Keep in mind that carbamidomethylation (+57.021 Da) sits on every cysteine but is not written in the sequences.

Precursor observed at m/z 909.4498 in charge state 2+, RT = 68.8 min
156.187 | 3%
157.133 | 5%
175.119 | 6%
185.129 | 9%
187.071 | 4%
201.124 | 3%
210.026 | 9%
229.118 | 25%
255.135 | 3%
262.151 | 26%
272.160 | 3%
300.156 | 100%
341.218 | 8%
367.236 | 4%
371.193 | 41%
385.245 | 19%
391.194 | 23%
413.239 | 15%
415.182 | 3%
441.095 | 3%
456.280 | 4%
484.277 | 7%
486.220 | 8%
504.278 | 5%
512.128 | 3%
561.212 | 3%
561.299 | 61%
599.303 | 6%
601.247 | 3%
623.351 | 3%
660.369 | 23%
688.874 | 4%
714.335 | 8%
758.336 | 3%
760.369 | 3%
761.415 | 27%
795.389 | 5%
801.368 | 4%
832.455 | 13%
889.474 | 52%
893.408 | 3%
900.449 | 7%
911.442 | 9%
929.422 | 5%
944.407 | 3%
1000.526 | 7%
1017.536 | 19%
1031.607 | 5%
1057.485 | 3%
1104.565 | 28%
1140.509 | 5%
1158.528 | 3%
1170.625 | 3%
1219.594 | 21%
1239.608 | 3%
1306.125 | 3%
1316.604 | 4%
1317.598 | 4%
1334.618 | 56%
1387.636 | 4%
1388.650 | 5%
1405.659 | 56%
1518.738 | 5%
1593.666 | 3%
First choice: IDALADDSQGATVGLESR (confidence 99%)
PTMs: none
Chemical formula: C74H124N22O31
Calculated mass: 1816.8803 Da
Explained intensity: 88%
Backbone bonds with an ion: 16 of 17
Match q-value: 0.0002
Protein: Nol-5 (WBGene00111398, A0A2A6C4Z1)
Position in protein: 1312-1329
Measured neutral mass: 1816.885 Da
Assignments:
mz,ion
157.133,int(AL-CO)
175.119,y1
185.129,int(AL)
187.071,int(DA)
201.124,a2
229.118,b2
262.151,y2
272.160,a3
300.156,b3
371.193,int(DALA)
385.245,a4
391.194,y3
413.239,b4
415.182,int(LADD)
456.280,a5
484.277,b5
504.278,y4
561.299,y5
599.303,b6
660.369,y6
714.335,b7
761.415,y7
795.389,y16++
801.368,b8
832.455,y8
889.474,y9
900.449,prec-H2O++
929.422,b9
1017.536,y10
1057.485,b11
1104.565,y11
1140.509,b12-H2O
1158.528,b12
1219.594,y12
1316.604,y13-H2O
1317.598,y13-NH3
1334.618,y13
1387.636,y14-H2O
1388.650,y14-H2O M+1
1405.659,y14
1518.738,y15

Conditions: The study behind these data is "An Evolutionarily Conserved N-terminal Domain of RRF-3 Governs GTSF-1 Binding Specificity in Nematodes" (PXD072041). The study covers Caenorhabditis briggsae and Pristionchus pacificus. Experimental condition: material: whole animals (gravid adults); genotype: wild type; treatment: IgG control (rabbit IgG); time: adult; extract: immunoprecipitation. Enzyme: trypsin. Instrument: Q Exactive Plus, HCD.